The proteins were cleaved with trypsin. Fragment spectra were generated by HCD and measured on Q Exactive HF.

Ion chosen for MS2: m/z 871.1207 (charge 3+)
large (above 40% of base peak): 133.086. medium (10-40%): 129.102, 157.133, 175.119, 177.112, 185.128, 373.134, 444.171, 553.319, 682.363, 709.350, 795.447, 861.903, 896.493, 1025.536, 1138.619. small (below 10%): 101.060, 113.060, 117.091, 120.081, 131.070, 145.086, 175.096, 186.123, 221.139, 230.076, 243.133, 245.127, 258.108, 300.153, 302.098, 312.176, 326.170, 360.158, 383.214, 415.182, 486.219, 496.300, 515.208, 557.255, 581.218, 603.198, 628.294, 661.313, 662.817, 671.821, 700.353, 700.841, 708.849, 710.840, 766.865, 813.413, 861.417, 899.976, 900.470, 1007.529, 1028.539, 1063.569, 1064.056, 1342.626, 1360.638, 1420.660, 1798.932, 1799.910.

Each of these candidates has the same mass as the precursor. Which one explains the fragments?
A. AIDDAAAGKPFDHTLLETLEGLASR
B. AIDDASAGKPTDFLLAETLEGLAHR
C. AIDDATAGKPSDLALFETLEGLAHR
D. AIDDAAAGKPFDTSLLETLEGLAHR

D fits best. Ion matches (b and y): 11 for A, 14 for B, 14 for C and 21 for D.

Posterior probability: 99%
Peak assignments: y_1 175.119, y_2 312.176, y_3 383.214, y_4 496.300, y_5 553.319, y_6 682.363, y_7 795.447, y_8 896.493, y_9 1025.536, y_10 1138.619, y_16 1798.932, y_16^2+ 899.976, y_20^2+ 1063.569, b_2 185.128, b_3 300.153, b_4 415.182, b_5 486.219, b_6 557.255, b_7 628.294, b_9 813.413, b_14 1360.638, y_9-H2O 1007.529, b_14-H2O 1342.626, b_14-H2O^2+ 671.821, a_2 157.133, int(GK) 186.123, int(LE) 243.133, int(PF) 245.127, int(DAA) 258.108, int(DDA) 302.098, int(PFD) 360.158, int(DDAA) 373.134, immonium F 120.081, y_16^2+ M+1 900.470